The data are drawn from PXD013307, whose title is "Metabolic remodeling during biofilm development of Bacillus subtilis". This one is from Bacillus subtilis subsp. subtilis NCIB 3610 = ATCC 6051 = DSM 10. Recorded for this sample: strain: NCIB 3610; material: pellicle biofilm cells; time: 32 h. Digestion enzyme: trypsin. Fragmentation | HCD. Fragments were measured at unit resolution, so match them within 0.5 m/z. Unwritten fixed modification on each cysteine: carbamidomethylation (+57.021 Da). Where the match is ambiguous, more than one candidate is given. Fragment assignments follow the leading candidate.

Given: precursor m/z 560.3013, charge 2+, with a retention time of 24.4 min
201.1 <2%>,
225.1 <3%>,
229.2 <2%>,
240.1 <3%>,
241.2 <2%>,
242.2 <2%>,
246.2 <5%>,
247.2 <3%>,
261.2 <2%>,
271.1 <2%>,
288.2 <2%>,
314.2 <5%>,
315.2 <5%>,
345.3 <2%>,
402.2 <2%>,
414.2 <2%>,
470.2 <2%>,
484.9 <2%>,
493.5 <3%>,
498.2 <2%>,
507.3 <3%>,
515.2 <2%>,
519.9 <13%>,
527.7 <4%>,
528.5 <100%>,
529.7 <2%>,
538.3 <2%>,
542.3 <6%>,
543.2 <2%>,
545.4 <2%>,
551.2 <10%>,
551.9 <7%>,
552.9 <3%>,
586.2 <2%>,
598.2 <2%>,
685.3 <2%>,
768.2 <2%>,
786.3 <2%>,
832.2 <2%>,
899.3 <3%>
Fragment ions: {"y2": 288.2, "b4": 470.2, "precursor-H2O^2": 551.2}
Ranking:
- RIAEGASM[+15.9949]LR, 0.90
Theoretical neutral mass: 1118.5866 Da | Precursor mass error: +1.3 ppm | Share of listed intensity explained: 6% | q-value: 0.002 | Order not fixed by the main ion series: R1-E4, G5-M8, L9-R10